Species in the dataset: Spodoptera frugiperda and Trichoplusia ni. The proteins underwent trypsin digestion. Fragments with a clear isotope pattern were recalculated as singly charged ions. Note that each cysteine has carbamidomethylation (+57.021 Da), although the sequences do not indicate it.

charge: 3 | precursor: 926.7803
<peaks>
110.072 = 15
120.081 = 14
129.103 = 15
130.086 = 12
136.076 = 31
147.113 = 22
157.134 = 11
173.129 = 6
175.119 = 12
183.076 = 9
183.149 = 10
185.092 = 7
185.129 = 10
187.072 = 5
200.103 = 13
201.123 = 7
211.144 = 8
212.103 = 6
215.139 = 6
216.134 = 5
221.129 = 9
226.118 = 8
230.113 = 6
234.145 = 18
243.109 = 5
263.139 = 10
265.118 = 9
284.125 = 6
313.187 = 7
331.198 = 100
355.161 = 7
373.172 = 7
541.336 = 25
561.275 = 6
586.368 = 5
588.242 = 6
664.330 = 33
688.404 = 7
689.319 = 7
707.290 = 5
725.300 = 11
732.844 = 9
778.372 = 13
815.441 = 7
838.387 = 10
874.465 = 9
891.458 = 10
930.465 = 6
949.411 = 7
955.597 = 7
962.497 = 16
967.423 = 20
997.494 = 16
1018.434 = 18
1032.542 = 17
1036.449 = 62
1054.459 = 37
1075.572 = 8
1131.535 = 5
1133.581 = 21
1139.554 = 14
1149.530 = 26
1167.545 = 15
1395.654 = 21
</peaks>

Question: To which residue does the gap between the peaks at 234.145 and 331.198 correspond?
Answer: A difference of 97.053 is observed; it matches proline (P), residue mass 97.053.

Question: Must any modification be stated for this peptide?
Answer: None to report.

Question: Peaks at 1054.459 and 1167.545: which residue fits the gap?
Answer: The step is 113.086; leucine or isoleucine (L/I) has residue mass 113.084 and matches it.

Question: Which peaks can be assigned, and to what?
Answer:
* 147.113 = y1
* 234.145 = y2
* 331.198 = y3
* 541.336 = y5
* 688.404 = y6
* 874.465 = y8
* 1032.542 = y10
* 1133.581 = y11
* 588.242 = b5
* 725.300 = b6
* 838.387 = b7
* 967.423 = b8
* 1054.459 = b9
* 1167.545 = b10
* 1395.654 = b12
* 129.103 = y1-H2O
* 130.086 = y1-NH3
* 216.134 = y2-H2O
* 313.187 = y3-H2O
* 707.290 = b6-H2O
* 949.411 = b8-H2O
* 1036.449 = b9-H2O
* 1149.530 = b10-H2O
* 689.319 = b12-H2O++
* 732.844 = b13-H2O++
* 265.118 = a2
* 1139.554 = a10
* 173.129 = internal-SI-CO
* 183.149 = internal-PI-CO
* 185.092 = internal-PS
* 187.072 = internal-GE
* 201.123 = internal-SI
* 211.144 = internal-PI
* 110.072 = immonium H
* 120.081 = immonium F
* 136.076 = immonium Y

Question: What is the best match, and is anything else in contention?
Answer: EYSHAHLESILDSYTGTGEFPIPSK (secure)